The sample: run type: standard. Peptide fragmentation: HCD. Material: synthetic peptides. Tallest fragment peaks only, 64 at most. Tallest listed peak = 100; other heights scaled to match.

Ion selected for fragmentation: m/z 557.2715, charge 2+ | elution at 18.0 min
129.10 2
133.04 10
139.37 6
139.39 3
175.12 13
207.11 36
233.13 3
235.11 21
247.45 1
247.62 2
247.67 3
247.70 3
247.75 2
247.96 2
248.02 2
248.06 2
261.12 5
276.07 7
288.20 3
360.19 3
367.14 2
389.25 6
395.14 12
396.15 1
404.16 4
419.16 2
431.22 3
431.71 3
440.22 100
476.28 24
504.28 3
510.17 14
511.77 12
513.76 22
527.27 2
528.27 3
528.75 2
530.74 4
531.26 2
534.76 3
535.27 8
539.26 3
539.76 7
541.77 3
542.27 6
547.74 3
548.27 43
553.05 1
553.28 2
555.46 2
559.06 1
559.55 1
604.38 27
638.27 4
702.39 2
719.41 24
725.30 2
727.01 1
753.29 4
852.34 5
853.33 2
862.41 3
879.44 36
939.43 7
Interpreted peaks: y1 +R = 175.12, y2 +L = 288.20, y3 +T = 389.25, y4 +S = 476.28, y5 +K = 604.38, y6 +D = 719.41, y7 +C(cam) = 879.44, y7 2+ = 440.22, y8 2+ +F = 513.76, b2 +SF = 235.11, b3 +C(cam) = 395.14, b4 +D = 510.17, b6 +KS = 725.30, b8 +TL = 939.43, y6-NH3 = 702.39, y7-NH3 = 862.41, y7-H2O 2+ = 431.22, y7-NH3 2+ = 431.71, a2 = 207.11, a3 = 367.14, p-H2O 2+ = 548.27, internal C(cam)D = 276.07, imm C(cam) = 133.04
Interpretation: SFC(cam)DKSTLR, probability 99%
Modified residues: carbamidomethylation on C3
Chemical formula: C46H76N14O16S
Theoretical neutral mass: 1112.5284 Da
Precursor mass error: +0.0 ppm
Intensity explained: 76%
Bonds covered: 8 of 8
Measured neutral mass: 1112.528 Da
Order not shown by the fragments: none